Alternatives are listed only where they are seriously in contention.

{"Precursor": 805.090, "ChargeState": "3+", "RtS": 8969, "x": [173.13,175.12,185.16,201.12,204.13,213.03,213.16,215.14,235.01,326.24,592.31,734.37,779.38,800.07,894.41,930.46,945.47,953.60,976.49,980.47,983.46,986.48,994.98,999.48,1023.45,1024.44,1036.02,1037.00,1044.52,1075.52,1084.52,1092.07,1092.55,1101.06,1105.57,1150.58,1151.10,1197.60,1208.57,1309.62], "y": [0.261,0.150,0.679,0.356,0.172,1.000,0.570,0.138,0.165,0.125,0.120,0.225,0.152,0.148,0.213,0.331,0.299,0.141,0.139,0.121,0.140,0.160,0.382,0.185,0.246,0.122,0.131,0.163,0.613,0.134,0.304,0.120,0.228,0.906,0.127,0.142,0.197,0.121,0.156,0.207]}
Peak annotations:
  204.13 y2 +GK
  930.46 y16^2
  994.98 y17^2 +E
  1044.52 y18^2 +V
  1101.06 y19^2 +I
  734.37 y19^3
  213.16 b2 +LV
  326.24 b3 +I
  1105.57 b19^2
  1092.55 y19-NH3^2
  185.16 a2
Candidate peptides:
1. LVIVEGELERTEERAELNEGK, probability 90%
Molecular formula: C102H173N29O38 | Explained intensity: 42% | Bond coverage: 5 of 20 | Source protein: Tropomyosin alpha-1 chain (tpma, P13104) | Position in protein: 169-189 | Taxon: Danio rerio | Measured neutral mass: 2412.248 Da
Likely also present: QLFHPEQLITGKEDAANNYAR (3+, m/z 805.73): y1 175.12, y7 779.38, y8 894.41, y9 1023.45, y11 1208.57, y12 1309.62

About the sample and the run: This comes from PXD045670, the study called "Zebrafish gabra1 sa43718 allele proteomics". Source organism: Danio rerio. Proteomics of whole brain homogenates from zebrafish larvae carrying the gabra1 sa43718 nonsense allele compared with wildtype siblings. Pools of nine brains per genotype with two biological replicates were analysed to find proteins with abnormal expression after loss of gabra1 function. Sample details: material: whole brain homogenate. The digest was prepared with trypsin. Source instrument: Q Exactive.